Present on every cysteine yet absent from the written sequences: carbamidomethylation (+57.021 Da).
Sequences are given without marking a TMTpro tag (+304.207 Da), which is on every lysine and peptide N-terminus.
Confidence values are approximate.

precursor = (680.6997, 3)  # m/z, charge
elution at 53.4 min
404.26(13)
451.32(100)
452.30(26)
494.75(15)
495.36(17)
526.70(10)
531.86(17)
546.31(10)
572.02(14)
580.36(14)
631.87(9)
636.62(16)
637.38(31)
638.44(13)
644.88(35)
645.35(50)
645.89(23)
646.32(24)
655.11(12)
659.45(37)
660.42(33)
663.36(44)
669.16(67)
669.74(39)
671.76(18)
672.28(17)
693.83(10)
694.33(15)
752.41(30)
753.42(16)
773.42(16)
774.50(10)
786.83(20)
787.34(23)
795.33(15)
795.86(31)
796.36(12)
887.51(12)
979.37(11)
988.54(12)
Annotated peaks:
451.32,y1
580.36,y2
637.38,y3
752.41,y4
526.70,y7^2
404.26,b1
546.31,b3
659.45,b4
773.42,b5
887.51,b6
988.54,b7
494.75,b7^2
644.88,b10^2
795.86,b13^2
452.30,y1 M+1
638.44,y3 M+1
753.42,y4 M+1
774.50,b5 M+1
Likeliest peptide: VAAINNTGNEDGEK
Confidence in the match: confident, 99%
Modified residues: only the fixed ones | Molecular formula: C73[13C]14H144N20[15N]4O31 | Share of listed intensity explained: 46% | Backbone bonds with an ion: 10 of 13 | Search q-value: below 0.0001 | Source protein: Serine protease (KY5_5125, A0A291QFA6) | Species: Streptomyces formicae

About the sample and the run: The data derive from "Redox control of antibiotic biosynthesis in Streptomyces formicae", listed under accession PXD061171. Source species: Streptomyces formicae. Experimental condition: material: whole-cell biomass; medium: SFM agar; time: 5 days growth. The peptides come from proteins digested with trypsin. The instrument in this experiment was Orbitrap Eclipse; ions were fragmented by CID. MS2 resolution: low (0.5 m/z tolerance).